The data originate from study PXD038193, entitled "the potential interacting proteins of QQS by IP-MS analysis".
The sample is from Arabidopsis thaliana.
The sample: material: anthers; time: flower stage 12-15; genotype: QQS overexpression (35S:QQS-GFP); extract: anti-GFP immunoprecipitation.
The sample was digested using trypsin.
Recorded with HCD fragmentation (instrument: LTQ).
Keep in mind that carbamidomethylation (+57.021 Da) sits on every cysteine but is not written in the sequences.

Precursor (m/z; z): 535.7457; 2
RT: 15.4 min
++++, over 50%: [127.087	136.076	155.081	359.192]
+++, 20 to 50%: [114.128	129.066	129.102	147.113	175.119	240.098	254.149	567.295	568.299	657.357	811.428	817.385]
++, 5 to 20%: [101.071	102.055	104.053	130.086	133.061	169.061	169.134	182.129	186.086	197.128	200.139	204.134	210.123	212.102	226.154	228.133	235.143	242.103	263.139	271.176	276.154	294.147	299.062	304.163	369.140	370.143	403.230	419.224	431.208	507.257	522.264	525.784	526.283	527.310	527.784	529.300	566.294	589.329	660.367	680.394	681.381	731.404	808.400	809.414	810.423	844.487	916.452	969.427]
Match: GQEFSDIM[Oxidation]K (confidence 90%)
Cleavages seen: 4 of 8 | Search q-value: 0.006 | Neutral mass: 1069.477 Da
Peak identities: 101.071 -> immonium Q | 102.055 -> immonium E | 104.053 -> immonium M | 129.102 -> y1-H2O | 130.086 -> y1-NH3 | 147.113 -> y1 | 169.061 -> b2-NH3 | 186.086 -> b2 | 294.147 -> y2 | 522.264 -> y4
Apparently also in the isolation window: QVIAAAVASNK [z=2] - 228.133 -> b2 | 419.224 -> y4 | 589.329 -> y6 | 660.367 -> y7 | 731.404 -> y8 | 844.487 -> y9